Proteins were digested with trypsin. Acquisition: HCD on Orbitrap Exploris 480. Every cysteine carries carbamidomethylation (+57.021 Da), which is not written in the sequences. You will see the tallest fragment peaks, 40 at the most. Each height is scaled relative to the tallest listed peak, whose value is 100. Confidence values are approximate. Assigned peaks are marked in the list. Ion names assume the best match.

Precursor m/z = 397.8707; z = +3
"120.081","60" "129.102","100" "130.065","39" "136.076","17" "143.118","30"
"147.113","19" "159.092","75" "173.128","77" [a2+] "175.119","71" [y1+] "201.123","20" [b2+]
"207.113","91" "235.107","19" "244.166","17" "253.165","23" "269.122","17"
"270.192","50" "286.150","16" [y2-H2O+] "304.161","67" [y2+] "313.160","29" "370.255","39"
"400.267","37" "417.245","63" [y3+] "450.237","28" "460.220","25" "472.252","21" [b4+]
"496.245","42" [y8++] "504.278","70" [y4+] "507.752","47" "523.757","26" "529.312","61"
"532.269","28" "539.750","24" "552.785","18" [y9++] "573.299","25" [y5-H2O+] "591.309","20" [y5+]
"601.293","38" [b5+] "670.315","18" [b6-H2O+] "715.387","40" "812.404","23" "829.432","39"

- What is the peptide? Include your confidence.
  SLRN(+0.98)ESSLER
P(correct): 0.99

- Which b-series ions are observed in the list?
  b2, b4 and b5.

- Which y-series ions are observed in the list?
  y1, y2, y3, y4, y5, y8 and y9.

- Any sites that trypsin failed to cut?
  It contains 1, located after R3.

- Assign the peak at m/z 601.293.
  The peak at m/z 601.293 is the ion b5+, which here means the first 5 residues (SLRNE), charge 1+.